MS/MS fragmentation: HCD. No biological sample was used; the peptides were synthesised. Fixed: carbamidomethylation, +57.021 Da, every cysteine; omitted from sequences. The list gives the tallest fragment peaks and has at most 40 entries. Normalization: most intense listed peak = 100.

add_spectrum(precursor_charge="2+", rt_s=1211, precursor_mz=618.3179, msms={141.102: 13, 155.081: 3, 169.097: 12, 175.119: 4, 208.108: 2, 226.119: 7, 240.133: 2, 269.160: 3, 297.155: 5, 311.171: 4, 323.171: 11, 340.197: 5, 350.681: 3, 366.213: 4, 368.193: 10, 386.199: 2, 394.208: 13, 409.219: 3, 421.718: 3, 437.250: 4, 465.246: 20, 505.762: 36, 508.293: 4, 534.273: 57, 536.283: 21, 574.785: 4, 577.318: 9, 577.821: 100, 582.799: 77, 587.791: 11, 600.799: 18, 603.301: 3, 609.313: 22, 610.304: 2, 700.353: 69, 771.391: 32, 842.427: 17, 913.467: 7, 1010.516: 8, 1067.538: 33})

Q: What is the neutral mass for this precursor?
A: The value is 1234.621 Da, the product of (m/z − 1.00728) and 2.

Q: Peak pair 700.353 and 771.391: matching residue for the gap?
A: Observed 71.038, residue mass 71.037, matched to alanine (A).

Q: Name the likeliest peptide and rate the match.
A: APGPAAAPGHSFR
Conf.: 0.99

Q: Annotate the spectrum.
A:
mz,ion
141.10,a2
155.08,PG internal
169.10,b2
175.12,y1
208.11,b3-H2O
226.12,b3
240.13,PAA internal
297.16,GPAA internal
311.17,PAAA internal
323.17,b4
350.68,y6++
366.21,a5
386.20,y7++
394.21,b5
409.22,y3
421.72,y8++
437.25,a6
465.25,b6
505.76,y10++
534.27,y11++
536.28,b7
582.80,y12++
603.30,y5
609.31,prec-H2O++
700.35,y6
771.39,y7
842.43,y8
913.47,y9
1010.52,y10
1067.54,y11

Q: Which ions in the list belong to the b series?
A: b2, b3, b4, b5, b6 and b7.